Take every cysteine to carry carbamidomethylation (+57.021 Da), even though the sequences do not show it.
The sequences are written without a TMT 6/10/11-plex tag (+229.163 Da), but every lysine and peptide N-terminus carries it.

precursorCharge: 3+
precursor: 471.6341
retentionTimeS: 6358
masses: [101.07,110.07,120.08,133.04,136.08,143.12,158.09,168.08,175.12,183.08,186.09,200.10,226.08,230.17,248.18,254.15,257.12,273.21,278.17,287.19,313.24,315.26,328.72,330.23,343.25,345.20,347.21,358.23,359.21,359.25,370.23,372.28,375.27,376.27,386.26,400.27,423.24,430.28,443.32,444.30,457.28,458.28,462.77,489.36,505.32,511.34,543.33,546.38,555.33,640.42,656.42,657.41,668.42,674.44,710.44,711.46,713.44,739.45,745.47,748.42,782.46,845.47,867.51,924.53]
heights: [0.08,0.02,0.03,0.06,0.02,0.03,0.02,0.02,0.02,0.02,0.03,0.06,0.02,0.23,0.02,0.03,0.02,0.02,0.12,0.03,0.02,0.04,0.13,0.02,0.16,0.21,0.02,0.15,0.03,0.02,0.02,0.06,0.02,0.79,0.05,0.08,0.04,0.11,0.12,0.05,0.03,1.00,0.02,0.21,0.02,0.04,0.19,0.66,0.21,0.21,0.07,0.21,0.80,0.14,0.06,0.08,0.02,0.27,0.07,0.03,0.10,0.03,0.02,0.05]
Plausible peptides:
  DLPLAQGIK	almost certain, 99%
Modifications: only the fixed ones | Monoisotopic mass: 1411.8804 Da | Precursor error: +0.0 ppm | Matched intensity: 72% | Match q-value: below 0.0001 | Protein's organism: Felis catus | Measured neutral mass: 1411.880 Da | Order not fixed by the main ion series: none
Peak annotations:
376.27	y1+
489.36	y2+
546.38	y3+
674.44	y4+
745.47	y5+
345.20	b1+
458.28	b2+
555.33	b3+
668.42	b4+
739.45	b5+
867.51	b6+
924.53	b7+
359.25	y1-NH3+
657.41	y4-NH3+
430.28	a2+
640.42	a4+
711.46	a5+
158.09	int(QG-CO)
186.09	int(QG)
200.10	int(AQ)
257.12	int(AQG)
101.07	imm(Q)
230.17	tag ion

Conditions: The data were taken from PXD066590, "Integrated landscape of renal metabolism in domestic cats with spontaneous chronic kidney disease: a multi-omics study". The sample originates from Felis catus. Proteins were digested with trypsin. What were the spectra measured on? Orbitrap Fusion Lumos.